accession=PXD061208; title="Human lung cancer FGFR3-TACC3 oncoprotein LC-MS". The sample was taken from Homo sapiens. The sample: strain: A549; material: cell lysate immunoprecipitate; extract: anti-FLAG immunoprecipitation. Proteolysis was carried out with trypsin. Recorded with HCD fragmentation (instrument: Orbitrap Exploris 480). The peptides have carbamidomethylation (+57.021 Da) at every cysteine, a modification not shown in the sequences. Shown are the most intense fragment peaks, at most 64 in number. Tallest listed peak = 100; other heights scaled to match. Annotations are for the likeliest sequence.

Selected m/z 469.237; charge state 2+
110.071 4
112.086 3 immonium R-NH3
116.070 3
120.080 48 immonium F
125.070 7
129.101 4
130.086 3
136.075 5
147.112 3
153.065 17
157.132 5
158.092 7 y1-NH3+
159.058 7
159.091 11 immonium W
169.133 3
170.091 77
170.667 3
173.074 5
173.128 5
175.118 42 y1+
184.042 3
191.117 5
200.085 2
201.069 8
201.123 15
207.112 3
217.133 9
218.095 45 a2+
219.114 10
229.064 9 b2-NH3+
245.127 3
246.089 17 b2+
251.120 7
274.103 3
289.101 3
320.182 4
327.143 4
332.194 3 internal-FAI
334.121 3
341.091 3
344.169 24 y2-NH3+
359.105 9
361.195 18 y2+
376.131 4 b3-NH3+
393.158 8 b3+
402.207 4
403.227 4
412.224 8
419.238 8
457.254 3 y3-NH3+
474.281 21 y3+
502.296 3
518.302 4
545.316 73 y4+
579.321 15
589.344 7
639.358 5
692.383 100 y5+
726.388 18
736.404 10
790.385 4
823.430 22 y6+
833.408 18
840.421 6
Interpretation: NMFAIWR [0.99]
Chemical formula: C44H64N12O9S | Share of listed intensity explained: 56% | Cleavages seen: 6 of 6 | Source protein: Large ribosomal subunit protein uL16m (MRPL16, Q9NX20) | Residues: 117-123 | Organism: Homo sapiens | Precursor neutral mass: 936.459 Da | Order taken from the database: none